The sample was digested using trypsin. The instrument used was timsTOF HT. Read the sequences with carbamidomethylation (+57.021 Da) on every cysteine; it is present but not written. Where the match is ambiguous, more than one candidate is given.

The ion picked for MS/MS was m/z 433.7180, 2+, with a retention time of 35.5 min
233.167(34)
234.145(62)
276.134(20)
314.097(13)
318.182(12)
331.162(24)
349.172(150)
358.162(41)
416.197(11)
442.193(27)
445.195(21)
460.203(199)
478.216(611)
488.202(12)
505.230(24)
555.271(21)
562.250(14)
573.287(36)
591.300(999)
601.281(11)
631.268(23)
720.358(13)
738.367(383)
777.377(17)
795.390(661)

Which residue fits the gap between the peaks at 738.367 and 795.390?
The gap comes to 57.023. The residue that fits is glycine (G), residue mass 57.021.

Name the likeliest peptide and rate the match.
AGFIEDSK, 99%

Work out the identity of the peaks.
{"234.145": "y2", "276.134": "b3", "318.182": "int GFI", "331.162": "y3-H2O", "349.172": "y3", "358.162": "int IED", "445.195": "int IEDS", "460.203": "y4-H2O", "478.216": "y4", "505.230": "int FIED", "573.287": "y5-H2O", "591.300": "y5", "720.358": "y6-H2O", "738.367": "y6", "777.377": "y7-H2O", "795.390": "y7"}

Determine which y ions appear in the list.
y2, y3, y4, y5, y6 and y7.